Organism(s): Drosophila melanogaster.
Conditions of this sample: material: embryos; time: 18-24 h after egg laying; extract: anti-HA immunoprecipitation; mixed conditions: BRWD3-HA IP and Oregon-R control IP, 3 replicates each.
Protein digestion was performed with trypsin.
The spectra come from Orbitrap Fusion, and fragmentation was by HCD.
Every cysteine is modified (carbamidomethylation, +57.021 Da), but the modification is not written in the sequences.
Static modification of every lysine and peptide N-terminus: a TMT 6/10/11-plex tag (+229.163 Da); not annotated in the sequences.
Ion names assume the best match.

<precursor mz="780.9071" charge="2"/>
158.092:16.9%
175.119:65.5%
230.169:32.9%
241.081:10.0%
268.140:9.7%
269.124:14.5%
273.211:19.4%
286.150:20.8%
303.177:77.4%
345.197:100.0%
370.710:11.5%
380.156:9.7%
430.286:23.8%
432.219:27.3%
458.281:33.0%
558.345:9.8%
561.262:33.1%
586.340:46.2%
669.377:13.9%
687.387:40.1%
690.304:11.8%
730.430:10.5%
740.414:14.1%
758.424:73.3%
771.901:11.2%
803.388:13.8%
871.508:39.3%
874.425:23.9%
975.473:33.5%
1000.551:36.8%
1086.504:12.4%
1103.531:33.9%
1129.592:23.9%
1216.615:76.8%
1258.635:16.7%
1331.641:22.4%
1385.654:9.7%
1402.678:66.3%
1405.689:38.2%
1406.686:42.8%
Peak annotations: 175.119 is y1 +R; 303.177 is y2 +Q; 432.219 is y3 +E; 561.262 is y4 +E; 690.304 is y5 +E; 803.388 is y6 +L; 874.425 is y7 +A; 975.473 is y8 +T; 1103.531 is y9 +Q; 1216.615 is y10 +I; 345.197 is b1 +D; 458.281 is b2 +I; 586.340 is b3 +Q; 687.387 is b4 +T; 758.424 is b5 +A; 871.508 is b6 +L; 1000.551 is b7 +E; 1129.592 is b8 +E; 1258.635 is b9 +E; 158.092 is y1-NH3; 286.150 is y2-NH3; 1086.504 is y9-NH3; 669.377 is b4-H2O; 740.414 is b5-H2O; 430.286 is a2; 558.345 is a3; 730.430 is a5; 771.901 is p-H2O++; 230.169 is cleaved tag
Leading candidate: DIQTALEEEQR - 0.99
Modifications: only the fixed ones; Elemental formula: C62[13C]4H110N17[15N]O25; Theoretical neutral mass: 1559.7994 Da; Share of listed intensity explained: 79%; Backbone bonds with an ion: 10 of 10; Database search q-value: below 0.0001